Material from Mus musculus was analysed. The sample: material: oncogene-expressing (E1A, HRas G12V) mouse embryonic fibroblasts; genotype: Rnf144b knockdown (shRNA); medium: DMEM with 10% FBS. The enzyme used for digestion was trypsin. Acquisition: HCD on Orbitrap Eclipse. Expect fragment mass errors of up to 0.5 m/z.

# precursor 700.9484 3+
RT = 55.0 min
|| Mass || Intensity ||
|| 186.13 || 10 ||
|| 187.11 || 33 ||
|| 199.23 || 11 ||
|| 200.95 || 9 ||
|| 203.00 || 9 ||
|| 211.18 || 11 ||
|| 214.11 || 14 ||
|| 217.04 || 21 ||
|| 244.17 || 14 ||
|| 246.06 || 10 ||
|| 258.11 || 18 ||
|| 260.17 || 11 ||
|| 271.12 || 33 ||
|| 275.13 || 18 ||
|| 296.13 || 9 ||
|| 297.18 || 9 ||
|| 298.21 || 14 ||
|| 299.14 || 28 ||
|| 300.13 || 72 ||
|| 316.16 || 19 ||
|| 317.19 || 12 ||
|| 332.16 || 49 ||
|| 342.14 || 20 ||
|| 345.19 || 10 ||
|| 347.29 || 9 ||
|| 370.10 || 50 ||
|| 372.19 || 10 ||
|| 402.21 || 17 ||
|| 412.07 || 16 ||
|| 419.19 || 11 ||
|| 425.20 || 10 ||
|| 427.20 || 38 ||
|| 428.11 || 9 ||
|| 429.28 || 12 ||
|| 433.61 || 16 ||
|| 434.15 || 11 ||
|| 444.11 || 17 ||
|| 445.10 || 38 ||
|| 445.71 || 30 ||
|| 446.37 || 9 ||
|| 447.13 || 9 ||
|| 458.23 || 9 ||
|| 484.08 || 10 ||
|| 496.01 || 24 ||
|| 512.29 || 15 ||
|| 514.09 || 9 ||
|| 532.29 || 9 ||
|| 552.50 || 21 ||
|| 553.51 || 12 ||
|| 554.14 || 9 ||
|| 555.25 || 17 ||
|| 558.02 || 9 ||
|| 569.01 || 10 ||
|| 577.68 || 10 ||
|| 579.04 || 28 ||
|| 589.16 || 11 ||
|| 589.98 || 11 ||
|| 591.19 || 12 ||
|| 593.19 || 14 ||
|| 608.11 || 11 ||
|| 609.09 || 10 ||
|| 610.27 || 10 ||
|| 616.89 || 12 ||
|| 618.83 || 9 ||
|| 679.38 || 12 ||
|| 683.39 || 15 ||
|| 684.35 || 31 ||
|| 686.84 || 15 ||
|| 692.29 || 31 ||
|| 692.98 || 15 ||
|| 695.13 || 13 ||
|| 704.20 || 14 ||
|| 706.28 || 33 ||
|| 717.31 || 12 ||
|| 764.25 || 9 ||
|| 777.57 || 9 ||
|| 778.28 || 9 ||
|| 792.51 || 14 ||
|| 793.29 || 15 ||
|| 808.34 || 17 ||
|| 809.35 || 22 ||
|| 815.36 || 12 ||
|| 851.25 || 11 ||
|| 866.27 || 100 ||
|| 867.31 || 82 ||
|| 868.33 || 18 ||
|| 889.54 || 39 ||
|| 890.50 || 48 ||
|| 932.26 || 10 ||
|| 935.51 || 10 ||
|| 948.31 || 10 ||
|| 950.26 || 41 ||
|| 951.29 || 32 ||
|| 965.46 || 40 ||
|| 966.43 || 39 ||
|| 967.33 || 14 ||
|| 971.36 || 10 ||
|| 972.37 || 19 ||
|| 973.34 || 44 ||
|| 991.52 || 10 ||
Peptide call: VSGQC[Carbamidomethyl]C[Carbamidomethyl]EEWVC[Carbamidomethyl]DEDSIK
Probability correct: 99%
Mods: carbamidomethylation on C5, carbamidomethylation on C6 and carbamidomethylation on C11
Matched intensity: 20%
Cleavages seen: 12 of 16
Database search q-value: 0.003
Species: Mus musculus
Peak annotations: y2 260.17, y3 347.29, y5 591.19, y6 706.28, y7 866.27, y8 965.46, b2 187.11, b3 244.17, b4 372.19, b5 532.29, b6 692.29, b8 950.26, precursor-H2O+++ 695.13, b8 M+1 951.29